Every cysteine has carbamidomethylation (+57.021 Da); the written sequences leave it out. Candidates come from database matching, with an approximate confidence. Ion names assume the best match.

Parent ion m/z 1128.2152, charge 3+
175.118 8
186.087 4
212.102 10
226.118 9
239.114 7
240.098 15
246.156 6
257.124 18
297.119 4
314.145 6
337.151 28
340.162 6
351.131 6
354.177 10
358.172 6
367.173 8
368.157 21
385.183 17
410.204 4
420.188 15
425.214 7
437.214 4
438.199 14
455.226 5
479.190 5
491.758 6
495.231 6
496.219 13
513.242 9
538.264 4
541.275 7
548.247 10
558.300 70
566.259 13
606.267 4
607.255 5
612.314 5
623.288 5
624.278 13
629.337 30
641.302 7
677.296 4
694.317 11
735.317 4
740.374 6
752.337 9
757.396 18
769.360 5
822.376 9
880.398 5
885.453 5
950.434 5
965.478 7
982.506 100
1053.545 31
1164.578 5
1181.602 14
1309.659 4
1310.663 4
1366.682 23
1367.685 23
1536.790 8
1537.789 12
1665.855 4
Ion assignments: y1 +R 175.118 | y2 +A 246.156 | y5 +PSQ 558.300 | y6 +A 629.337 | y7 +Q 757.396 | y8 +Q 885.453 | y9 +P 982.506 | y9++ 491.758 | y10 +A 1053.545 | y11 +Q 1181.602 | y12 +Q 1309.659 | y13 +G 1366.682 | y15 +GL 1536.790 | b3 +(pyro)-QPQ 337.151 | b4 +T 438.199 | b5 +Q 566.259 | b6 +Q 694.317 | b7 +Q 822.376 | b8 +Q 950.434 | y5-NH3 541.275 | y6-NH3 612.314 | y9-NH3 965.478 | y11-NH3 1164.578 | b4-H2O 420.188 | b5-H2O 548.247 | b6-NH3 677.296 | a4 410.204 | a5 538.264 | int. QG 186.087 | int. PQ 226.118 | int. QQ 257.124 | int. QQG 314.145 | int. QTQ-H2O 340.162 | int. PQQ 354.177 | int. QTQ 358.172 | int. QQQ 385.183 | int. QQAP 425.214 | int. PQTQ 455.226 | int. QQQQ 513.242 | y12 isotope 1310.663 | y13 isotope 1367.685 | y15 isotope 1537.789
Best candidate: (pyro)-QPQTQQQQQQQQQQQGLGQQAPQQAPSQAR (99%)
Elemental formula: C137H220N50O51 | Bond coverage: 18 of 29 | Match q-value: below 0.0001 | Source protein: Protein bassoon (Bsn, O88737) | Precursor neutral mass: 3381.624 Da | Order not shown by the fragments: Q1-Q3, G16-L17, P26-Q28

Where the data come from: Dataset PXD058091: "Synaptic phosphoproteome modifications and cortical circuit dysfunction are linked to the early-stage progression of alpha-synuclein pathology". The sample comes from Mus musculus. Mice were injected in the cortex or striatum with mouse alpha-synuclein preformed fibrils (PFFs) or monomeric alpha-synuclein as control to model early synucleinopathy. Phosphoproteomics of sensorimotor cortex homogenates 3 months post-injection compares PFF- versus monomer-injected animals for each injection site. Digest: trypsin. Fragmentation: HCD; instrument: Orbitrap Fusion Lumos.